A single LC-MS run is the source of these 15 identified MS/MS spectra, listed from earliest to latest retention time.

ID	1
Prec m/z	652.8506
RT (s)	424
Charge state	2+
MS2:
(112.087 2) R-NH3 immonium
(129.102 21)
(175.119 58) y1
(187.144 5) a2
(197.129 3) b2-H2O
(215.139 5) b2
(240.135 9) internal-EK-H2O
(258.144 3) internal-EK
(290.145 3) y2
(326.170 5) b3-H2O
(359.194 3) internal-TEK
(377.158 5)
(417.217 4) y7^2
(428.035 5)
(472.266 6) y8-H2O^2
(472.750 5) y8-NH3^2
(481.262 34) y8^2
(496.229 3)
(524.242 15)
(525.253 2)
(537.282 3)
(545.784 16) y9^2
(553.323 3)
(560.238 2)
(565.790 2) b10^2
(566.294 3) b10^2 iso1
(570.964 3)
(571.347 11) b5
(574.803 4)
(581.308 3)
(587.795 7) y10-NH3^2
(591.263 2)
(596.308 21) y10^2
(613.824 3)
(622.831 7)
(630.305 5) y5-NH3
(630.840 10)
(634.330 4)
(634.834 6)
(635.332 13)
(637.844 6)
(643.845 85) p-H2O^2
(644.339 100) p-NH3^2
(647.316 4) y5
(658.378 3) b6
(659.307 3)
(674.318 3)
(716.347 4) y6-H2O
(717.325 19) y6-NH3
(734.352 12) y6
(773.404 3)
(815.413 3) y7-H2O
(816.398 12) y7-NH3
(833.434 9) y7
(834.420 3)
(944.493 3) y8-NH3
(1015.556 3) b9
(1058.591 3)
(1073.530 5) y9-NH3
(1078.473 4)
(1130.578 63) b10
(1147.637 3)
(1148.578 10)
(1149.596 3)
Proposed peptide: ITEKVSSNRDR
Probability: 99%
Mass error: +1.7 ppm
Cleavages seen: 8 of 10

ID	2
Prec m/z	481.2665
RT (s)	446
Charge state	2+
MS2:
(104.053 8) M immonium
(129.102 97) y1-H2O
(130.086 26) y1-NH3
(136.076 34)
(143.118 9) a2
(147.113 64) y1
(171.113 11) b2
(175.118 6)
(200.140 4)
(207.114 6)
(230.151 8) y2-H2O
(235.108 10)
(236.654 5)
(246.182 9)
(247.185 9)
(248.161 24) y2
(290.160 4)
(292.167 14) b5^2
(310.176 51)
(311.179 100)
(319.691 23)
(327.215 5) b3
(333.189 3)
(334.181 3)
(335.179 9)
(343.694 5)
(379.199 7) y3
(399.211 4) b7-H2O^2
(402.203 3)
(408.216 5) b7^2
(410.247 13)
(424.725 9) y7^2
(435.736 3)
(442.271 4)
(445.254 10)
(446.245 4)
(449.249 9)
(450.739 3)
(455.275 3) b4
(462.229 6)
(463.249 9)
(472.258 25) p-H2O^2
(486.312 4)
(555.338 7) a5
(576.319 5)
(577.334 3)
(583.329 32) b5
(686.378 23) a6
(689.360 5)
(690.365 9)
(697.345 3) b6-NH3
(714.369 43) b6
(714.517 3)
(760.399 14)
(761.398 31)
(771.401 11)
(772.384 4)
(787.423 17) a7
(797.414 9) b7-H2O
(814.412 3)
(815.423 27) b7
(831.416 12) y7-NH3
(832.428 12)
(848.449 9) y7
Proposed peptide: LGRQQMTK
Probability: 99%
Mass error: +1.0 ppm
Cleavages seen: 7 of 7

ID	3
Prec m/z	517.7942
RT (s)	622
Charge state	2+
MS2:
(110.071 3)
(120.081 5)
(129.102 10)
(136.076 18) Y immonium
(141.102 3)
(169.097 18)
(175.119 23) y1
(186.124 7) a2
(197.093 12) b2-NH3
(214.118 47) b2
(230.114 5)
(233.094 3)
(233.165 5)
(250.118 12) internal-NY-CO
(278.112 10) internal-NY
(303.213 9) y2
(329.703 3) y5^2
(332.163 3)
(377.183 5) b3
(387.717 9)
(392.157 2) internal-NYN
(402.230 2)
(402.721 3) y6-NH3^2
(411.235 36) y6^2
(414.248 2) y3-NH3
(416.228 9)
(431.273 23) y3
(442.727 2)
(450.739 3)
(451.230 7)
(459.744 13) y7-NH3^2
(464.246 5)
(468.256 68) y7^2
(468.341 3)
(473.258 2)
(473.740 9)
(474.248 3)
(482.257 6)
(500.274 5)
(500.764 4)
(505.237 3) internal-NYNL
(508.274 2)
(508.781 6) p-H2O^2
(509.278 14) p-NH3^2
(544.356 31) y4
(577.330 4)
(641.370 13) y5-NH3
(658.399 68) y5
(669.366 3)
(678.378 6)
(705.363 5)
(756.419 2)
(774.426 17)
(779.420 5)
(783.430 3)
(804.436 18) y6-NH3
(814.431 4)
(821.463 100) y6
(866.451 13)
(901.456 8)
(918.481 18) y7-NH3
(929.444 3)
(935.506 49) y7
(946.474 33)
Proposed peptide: VNYNLQKR
Probability: 99%
Mass error: +6.7 ppm
Cleavages seen: 7 of 7
Likely also present: APSTTITTSR, charge 2, m/z 517.78; its peaks: b2 169.097, y4 464.246, y5 577.330, y6 678.378, y7 779.420

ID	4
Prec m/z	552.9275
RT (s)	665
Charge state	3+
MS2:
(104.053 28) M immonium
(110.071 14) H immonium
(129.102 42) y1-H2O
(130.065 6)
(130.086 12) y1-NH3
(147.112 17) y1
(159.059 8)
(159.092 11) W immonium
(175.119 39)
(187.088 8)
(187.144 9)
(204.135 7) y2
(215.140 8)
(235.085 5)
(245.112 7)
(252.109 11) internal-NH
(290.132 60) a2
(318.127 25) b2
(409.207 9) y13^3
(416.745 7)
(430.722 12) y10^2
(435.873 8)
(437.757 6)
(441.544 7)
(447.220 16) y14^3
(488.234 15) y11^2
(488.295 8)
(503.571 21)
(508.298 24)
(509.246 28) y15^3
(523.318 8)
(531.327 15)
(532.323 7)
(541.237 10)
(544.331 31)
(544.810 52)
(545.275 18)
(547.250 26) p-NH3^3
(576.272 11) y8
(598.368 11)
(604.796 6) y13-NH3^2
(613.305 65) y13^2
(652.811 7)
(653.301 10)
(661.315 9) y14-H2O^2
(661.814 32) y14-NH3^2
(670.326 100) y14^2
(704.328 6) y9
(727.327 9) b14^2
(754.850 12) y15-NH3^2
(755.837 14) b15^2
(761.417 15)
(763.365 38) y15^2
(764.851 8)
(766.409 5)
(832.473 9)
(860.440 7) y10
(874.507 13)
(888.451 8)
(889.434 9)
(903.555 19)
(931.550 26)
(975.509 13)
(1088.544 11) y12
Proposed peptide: MWNHLDRQGGGSGGGK
Probability: 99%
Mass error: +1.2 ppm
Cleavages seen: 10 of 15

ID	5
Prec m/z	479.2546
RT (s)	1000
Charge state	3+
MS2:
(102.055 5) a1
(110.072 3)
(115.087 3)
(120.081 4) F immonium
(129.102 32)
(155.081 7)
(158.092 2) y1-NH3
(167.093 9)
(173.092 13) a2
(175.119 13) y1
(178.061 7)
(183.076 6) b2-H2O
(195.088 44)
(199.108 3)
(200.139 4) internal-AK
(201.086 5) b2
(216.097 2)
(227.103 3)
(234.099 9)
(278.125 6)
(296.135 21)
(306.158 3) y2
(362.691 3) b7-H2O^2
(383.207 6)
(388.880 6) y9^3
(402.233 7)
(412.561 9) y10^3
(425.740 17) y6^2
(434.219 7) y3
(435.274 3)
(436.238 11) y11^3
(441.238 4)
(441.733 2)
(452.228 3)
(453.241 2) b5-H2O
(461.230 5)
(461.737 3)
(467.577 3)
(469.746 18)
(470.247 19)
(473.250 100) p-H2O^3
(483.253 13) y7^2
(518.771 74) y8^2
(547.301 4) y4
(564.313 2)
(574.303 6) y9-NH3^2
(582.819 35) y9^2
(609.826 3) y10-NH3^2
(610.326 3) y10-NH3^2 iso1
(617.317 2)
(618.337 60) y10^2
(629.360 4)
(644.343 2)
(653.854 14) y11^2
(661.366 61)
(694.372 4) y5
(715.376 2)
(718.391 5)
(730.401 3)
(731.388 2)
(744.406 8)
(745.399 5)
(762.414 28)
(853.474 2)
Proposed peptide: EAAKADRFIQMR
Probability: 99%
Mass error: +1.3 ppm
Cleavages seen: 11 of 11
Likely also present: GHTPEFLR, charge 2, m/z 478.75; its peaks: b2 195.088, b3 296.135, y3 435.274, y4 564.313, y5 661.366, y6 762.414

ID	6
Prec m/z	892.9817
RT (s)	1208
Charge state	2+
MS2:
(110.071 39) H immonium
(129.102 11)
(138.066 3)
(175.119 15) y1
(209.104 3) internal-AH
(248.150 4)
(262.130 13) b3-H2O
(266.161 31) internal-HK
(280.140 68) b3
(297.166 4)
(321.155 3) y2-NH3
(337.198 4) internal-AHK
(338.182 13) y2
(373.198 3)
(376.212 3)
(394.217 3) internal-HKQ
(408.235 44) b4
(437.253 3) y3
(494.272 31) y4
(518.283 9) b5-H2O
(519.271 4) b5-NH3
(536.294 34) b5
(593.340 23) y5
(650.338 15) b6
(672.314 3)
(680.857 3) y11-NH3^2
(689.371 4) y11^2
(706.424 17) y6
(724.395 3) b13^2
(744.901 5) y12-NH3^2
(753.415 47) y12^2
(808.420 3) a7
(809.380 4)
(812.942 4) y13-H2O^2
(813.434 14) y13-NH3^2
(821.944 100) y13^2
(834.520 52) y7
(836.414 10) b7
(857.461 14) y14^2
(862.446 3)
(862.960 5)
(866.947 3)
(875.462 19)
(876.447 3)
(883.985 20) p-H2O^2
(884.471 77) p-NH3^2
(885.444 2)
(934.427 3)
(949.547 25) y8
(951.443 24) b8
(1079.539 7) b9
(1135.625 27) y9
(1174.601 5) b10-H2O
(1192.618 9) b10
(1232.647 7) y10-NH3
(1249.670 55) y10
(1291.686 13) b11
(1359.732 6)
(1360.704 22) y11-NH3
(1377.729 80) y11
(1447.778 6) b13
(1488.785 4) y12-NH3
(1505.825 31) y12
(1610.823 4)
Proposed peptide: AAHKQNWDKIVGVYR
Probability: 99%
Mass error: +0.4 ppm
Cleavages seen: 14 of 14

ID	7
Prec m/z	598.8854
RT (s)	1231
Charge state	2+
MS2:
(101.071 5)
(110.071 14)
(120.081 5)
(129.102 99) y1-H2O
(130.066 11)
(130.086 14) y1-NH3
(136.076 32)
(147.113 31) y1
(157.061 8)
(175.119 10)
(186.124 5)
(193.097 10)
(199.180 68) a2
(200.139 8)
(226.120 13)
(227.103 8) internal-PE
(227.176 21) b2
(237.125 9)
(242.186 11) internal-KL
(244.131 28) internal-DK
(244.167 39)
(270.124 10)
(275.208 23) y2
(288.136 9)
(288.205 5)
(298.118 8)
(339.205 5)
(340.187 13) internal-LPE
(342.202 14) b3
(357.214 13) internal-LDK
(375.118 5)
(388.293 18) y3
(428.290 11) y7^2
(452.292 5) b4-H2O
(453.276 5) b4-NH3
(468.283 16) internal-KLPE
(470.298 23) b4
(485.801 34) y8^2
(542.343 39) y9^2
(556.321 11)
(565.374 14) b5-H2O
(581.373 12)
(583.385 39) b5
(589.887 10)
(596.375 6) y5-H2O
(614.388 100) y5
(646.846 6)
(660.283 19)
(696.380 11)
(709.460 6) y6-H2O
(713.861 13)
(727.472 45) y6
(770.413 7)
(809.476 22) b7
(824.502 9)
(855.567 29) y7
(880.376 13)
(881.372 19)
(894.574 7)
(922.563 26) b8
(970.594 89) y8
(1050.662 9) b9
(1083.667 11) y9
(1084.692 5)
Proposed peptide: LLDKLPEIKK
Probability: 99%
Mass error: +1.9 ppm
Cleavages seen: 8 of 9

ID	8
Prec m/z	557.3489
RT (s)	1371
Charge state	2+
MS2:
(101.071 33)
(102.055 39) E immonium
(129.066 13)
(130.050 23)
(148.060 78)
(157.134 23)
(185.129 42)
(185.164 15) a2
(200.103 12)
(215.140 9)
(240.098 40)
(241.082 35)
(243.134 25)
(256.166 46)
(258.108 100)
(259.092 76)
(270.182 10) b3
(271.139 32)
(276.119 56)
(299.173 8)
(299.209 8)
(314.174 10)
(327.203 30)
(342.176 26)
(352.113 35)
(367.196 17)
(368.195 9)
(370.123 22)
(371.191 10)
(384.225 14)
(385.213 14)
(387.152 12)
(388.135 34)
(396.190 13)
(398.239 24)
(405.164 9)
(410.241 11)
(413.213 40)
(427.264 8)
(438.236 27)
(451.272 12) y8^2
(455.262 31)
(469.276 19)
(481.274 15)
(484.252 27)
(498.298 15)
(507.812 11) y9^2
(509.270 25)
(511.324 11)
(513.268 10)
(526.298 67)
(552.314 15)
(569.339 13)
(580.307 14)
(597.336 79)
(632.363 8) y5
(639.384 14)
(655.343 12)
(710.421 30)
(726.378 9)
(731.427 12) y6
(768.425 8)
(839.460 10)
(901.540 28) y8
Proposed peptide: VLGIVKDELK
Probability: 90%
Mass error: +2.5 ppm
Cleavages seen: 5 of 9
Likely also present: LAAAQAALEQE, charge 2, m/z 557.79; its peaks: y1 148.060, b2 185.129, b3 256.166, y2 276.119, b4 327.203, y3 405.164, b5 455.262, b6 526.298, b7 597.336, b8 710.421, b9 839.460

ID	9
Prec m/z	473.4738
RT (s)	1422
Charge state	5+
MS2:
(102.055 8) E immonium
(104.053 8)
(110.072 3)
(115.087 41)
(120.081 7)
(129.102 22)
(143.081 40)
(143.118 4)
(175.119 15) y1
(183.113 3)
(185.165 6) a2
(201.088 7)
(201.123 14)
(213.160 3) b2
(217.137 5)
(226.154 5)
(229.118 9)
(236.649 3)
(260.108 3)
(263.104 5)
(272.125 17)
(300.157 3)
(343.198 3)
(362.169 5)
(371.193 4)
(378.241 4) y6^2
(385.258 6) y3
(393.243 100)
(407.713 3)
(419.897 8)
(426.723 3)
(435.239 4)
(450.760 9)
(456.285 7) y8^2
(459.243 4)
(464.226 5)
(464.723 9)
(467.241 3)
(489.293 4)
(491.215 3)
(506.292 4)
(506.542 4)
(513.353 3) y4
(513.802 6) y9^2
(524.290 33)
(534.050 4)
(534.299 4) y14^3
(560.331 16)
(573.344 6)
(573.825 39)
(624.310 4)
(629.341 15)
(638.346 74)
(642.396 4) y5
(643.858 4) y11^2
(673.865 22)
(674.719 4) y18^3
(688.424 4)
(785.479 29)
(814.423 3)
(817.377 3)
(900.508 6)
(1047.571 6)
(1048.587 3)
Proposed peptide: LVEPVKPKDAPYDGVLEKPLR
Probability: 90%
Mass error: +2.8 ppm
Cleavages seen: 11 of 20
Likely also present: AAEVFDPKAWKR, charge 3, m/z 473.26; its peaks: b2 143.081, b3 272.125, b4 371.193, y3 489.293, y4 560.331, y5 688.424, y6 785.479, y7 900.508, y8 1047.571

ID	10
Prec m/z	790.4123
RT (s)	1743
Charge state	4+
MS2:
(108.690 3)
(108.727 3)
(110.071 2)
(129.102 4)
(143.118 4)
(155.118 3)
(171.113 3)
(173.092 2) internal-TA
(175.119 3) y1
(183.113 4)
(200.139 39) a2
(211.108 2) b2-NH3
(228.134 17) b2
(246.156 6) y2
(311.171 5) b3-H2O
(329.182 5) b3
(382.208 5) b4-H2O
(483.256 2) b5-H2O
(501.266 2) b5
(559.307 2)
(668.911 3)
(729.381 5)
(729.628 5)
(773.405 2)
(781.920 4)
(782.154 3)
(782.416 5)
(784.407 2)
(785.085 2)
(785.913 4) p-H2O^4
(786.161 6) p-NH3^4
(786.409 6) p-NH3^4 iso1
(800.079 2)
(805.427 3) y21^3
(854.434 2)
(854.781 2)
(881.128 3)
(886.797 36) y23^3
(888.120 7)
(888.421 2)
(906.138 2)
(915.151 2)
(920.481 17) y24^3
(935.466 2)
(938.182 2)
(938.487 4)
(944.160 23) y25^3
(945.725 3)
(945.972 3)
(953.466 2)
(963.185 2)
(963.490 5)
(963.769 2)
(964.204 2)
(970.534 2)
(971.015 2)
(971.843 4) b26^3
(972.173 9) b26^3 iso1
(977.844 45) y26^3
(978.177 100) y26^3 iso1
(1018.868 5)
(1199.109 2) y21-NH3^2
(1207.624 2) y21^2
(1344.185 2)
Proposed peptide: NLTATPFPGWATRQQREETLKLTSGEAR
Probability: 90%
Mass error: -2.1 ppm
Cleavages seen: 7 of 27

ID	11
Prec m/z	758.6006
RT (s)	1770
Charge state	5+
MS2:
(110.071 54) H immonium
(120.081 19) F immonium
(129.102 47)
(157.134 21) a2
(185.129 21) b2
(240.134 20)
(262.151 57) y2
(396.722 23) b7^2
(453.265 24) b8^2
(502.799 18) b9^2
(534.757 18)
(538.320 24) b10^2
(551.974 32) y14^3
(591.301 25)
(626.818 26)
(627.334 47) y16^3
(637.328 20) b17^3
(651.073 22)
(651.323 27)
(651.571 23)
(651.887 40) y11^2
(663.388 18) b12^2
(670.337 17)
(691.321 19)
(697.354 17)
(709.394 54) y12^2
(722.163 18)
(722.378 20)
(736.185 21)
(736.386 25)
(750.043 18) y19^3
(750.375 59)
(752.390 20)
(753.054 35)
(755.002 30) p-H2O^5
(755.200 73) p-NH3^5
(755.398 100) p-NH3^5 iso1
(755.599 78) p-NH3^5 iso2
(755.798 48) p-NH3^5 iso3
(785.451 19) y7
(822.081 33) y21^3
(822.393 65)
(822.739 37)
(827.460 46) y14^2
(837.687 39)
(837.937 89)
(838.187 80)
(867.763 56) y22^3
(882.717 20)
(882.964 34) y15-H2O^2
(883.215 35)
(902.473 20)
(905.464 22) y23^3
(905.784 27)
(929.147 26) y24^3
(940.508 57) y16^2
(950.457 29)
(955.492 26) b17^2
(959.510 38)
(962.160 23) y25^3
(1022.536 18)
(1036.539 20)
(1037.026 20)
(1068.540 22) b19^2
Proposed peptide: LAEKHNVLVALHTDHCQPEHVDTFLRPLIAESR
Probability: 90%
Mass error: +2.3 ppm
Cleavages seen: 14 of 32

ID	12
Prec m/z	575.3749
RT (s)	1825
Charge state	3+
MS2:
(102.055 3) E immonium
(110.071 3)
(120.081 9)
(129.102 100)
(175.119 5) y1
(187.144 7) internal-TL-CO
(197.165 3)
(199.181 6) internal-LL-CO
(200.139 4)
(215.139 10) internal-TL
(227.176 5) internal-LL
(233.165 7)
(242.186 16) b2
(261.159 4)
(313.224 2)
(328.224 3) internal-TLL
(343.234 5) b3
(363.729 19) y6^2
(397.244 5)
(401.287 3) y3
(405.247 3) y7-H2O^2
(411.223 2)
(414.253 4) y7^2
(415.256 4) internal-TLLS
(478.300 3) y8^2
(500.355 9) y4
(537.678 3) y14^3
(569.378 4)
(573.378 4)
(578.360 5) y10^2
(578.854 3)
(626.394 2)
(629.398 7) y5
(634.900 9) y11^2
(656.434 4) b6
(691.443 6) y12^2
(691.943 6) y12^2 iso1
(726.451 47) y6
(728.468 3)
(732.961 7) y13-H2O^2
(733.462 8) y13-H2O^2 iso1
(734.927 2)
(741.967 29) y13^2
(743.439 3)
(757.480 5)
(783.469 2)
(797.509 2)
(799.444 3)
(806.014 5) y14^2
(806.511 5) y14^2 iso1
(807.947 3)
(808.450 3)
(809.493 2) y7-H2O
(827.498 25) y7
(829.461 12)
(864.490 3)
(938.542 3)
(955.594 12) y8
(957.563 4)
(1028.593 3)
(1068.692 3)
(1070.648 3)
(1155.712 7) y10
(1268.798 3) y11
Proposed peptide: LKTLLSLKTPEVIIR
Probability: 99%
Mass error: +3.3 ppm
Cleavages seen: 13 of 14
Likely also present: AKILFLESNTLLKPAIHTYK, charge 4, m/z 575.84; its peaks: b2 200.139, b3 313.224, y3 411.223, b5 573.378, y7 829.461

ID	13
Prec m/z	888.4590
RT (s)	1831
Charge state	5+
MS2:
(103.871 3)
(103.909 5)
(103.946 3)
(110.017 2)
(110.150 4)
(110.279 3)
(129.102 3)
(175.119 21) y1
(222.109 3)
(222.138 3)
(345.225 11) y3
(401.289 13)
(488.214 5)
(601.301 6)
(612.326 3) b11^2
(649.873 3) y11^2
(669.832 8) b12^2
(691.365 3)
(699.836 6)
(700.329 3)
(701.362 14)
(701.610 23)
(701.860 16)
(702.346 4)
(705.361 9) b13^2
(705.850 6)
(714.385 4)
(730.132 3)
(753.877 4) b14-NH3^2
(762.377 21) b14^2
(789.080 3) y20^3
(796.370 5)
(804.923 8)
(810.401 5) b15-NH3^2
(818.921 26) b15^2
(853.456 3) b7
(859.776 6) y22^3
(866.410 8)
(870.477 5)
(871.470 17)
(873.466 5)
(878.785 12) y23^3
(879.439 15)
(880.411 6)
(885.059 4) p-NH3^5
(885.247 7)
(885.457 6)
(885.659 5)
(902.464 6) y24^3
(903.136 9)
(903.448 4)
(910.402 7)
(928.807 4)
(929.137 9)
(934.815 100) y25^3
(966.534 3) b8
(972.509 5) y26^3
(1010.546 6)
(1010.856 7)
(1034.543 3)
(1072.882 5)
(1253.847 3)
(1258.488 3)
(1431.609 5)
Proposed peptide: NDKRPEILGAEDANLPAGPDTISYTSWLDNRKGRPMNVAR
Probability: 90%
Mass error: +7.6 ppm
Cleavages seen: 14 of 39

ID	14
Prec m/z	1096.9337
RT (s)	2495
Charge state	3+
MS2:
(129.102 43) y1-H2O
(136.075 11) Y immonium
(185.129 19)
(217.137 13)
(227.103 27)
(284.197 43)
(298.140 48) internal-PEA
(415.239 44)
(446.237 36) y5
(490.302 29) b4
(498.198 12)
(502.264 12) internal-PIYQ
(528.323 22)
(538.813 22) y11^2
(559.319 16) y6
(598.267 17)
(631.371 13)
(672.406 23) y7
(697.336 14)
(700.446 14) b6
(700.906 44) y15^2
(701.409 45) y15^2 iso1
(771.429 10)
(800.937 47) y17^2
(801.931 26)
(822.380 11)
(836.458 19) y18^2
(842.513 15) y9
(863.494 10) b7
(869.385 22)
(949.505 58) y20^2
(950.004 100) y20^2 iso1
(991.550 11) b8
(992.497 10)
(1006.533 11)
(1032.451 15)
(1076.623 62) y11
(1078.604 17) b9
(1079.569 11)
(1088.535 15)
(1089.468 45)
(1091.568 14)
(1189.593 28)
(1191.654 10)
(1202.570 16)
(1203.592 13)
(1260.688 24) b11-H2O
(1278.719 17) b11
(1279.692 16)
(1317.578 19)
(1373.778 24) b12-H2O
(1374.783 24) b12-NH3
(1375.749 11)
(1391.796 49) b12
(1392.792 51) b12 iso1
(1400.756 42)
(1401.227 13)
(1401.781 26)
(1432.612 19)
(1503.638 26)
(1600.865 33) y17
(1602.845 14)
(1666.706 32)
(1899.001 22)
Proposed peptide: KITFPIYQSLSIPEAPCPGGLPHAVLIGANGK
Probability: 99%
Mass error: +1.6 ppm
Cleavages seen: 15 of 31
Likely also present: AIVMIYADDLGYGDVGCYGAK, charge 2, m/z 1097.52; its peaks: b2 185.129, b3 284.197, b4 415.239, b5 528.323, y6 598.267, y7 697.336, y9 869.385, y10 1032.451, y11 1089.468, y13 1317.578, y14 1432.612, y15 1503.638, y16 1666.706

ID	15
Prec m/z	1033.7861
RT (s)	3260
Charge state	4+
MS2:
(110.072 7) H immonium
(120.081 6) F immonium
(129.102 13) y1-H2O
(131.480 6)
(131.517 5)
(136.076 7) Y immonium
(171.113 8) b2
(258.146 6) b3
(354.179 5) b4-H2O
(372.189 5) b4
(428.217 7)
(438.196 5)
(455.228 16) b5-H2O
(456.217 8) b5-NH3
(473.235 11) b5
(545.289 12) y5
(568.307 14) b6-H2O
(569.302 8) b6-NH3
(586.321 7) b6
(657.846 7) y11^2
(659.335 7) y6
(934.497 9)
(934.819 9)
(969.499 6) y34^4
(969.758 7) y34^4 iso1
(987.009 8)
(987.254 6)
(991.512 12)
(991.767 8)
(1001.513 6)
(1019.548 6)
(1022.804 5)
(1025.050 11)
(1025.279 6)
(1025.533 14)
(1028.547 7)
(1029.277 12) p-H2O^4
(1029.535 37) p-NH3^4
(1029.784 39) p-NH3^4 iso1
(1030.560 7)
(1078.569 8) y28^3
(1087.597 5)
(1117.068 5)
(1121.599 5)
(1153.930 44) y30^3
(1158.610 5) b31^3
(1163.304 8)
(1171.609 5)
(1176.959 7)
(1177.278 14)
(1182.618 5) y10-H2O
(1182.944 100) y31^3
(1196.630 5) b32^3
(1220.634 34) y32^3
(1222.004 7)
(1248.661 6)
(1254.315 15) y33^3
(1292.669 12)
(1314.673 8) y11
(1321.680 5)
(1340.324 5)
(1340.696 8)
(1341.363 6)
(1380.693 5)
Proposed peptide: LGSNTISPEGETIRTFVGNFIARELDNYLHKNPETAK
Probability: 90%
Mass error: +3.1 ppm
Cleavages seen: 10 of 36

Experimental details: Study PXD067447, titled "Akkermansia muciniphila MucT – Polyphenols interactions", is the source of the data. Sample: Akkermansia muciniphila ATCC BAA-835. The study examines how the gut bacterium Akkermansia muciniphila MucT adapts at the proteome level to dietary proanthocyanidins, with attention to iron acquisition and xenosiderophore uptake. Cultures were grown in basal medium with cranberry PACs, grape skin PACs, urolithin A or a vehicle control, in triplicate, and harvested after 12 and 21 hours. Sample conditions: strain: MucT (ATCC BAA-835); material: cells; medium: basal medium; treatment: vehicle control; time: 12 h. Protease used: trypsin. Note that the data were acquired on Orbitrap Exploris 480 with HCD fragmentation.